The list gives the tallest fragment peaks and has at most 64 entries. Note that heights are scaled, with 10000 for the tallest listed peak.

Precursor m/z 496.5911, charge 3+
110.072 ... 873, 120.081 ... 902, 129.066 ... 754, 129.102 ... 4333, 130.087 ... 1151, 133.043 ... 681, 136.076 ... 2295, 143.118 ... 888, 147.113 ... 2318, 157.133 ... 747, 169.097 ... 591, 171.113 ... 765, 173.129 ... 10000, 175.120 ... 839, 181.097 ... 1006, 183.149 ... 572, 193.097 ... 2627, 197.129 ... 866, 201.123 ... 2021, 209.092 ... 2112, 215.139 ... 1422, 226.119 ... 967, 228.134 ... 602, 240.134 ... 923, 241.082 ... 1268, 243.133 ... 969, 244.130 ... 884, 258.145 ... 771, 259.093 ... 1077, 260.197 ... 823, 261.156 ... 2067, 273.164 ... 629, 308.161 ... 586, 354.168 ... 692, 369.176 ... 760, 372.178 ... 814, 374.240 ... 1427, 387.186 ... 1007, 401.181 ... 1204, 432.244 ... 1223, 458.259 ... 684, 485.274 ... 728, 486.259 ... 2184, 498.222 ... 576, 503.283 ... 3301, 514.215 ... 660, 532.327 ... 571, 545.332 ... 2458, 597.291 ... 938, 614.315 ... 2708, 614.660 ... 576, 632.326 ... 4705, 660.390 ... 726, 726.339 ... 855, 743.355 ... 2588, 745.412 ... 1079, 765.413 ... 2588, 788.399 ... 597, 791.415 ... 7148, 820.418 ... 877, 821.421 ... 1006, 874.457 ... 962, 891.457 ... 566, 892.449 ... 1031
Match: KEEVQELEELNK (prob. 0.50); else KEEVQEIEELNK (prob. 0.50)
These differ only by I and L, which have the same mass.
Peak assignments, taking the likeliest candidate:
y1-H2O+: 129.102
y1-NH3+: 130.087
y1+: 147.113
b2-H2O+: 240.134
y2-NH3+: 244.130
b2+: 258.145
y2+: 261.156
b3-H2O+: 369.176
b6++: 372.178
y3+: 374.240
b3+: 387.186
a4+: 458.259
y4-H2O+: 485.274
b4+: 486.259
y4+: 503.283
b5-NH3+: 597.291
b5+: 614.315
y5+: 632.326
b6-NH3+: 726.339
b6+: 743.355
y6+: 745.412
y7+: 874.457

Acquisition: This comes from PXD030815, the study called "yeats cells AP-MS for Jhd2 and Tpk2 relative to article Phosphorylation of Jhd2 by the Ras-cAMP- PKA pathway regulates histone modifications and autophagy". Sample: Saccharomyces cerevisiae. The sample: material: affinity-purified protein complexes from cell lysate; medium: YPD rich medium; time: grown to OD600 1.0; extract: anti-FLAG or IgG bead affinity purification, on-bead trypsin digest. The proteins were cleaved with trypsin. MS/MS on Q Exactive HF, fragmentation by HCD.